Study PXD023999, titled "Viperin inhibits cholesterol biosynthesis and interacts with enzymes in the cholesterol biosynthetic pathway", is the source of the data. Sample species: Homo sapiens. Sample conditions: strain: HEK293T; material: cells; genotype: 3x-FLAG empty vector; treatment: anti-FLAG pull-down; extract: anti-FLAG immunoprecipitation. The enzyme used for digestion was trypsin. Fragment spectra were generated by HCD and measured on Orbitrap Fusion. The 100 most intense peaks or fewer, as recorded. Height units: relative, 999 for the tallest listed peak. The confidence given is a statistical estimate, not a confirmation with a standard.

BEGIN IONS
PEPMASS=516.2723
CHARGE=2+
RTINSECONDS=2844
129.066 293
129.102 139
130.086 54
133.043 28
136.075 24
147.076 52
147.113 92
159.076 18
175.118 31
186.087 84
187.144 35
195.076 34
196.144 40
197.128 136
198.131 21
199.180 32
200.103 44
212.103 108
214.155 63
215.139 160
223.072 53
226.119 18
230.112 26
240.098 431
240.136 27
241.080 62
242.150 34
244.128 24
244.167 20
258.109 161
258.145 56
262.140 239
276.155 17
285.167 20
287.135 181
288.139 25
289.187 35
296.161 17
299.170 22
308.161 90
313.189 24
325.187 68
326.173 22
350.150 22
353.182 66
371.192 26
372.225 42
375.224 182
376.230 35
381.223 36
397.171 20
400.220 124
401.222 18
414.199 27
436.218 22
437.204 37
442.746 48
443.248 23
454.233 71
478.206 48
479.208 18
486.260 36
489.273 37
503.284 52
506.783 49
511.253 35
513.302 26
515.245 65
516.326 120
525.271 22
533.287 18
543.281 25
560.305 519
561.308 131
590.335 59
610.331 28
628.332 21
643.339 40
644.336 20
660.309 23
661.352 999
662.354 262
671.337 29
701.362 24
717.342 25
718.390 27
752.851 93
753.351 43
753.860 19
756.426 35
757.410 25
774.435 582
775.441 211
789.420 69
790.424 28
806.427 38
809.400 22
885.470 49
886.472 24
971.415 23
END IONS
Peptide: EQITGQIDK
Confidence: near certain, 99%
Runners-up: none
Mods: none
Formula: C43H74N12O17
Monoisotopic mass: 1030.5295 Da
Precursor error: +0.5 ppm
Share of listed intensity explained: 71%
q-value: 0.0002
Neutral mass: 1030.530 Da
Order taken from the database: E1-Q2
Peak labels: y6 = 661.352; y7 = 774.435; y5 = 560.305; b2-H2O = 240.098; y6 isotope = 662.354; y2 = 262.140; y7 isotope = 775.441; y3 = 375.224; internal TGQ = 287.135; b2 = 258.109; internal IT = 215.139; y1-H2O = 129.102; internal IT-H2O = 197.128; y5 isotope = 561.308; internal QITG = 400.220; y1 = 147.113; internal GQ = 186.087; b4-H2O = 454.233; b3-H2O = 353.182; internal QI-CO = 214.155; b2-NH3 = 241.080; y1-NH3 = 130.086; y4 = 503.284; y8-NH3 = 885.470; y8-H2O++ = 442.746; y6-H2O = 643.339; y4-NH3 = 486.260; y3 isotope = 376.230; internal IT-CO = 187.144; b5-H2O = 511.253; y7-H2O = 756.426; internal QI = 242.150; internal GQID = 414.199; b3 = 371.192; a2 = 230.112; internal TGQ isotope = 288.139; y5-NH3 = 543.281; y7-NH3 = 757.410; y2-H2O = 244.128; y8-NH3 isotope = 886.472; y8-H2O++ isotope = 443.248; internal GQI = 299.170; internal IT-H2O isotope = 198.131; y6-H2O isotope = 644.336; internal QITG isotope = 401.222; internal TG = 159.076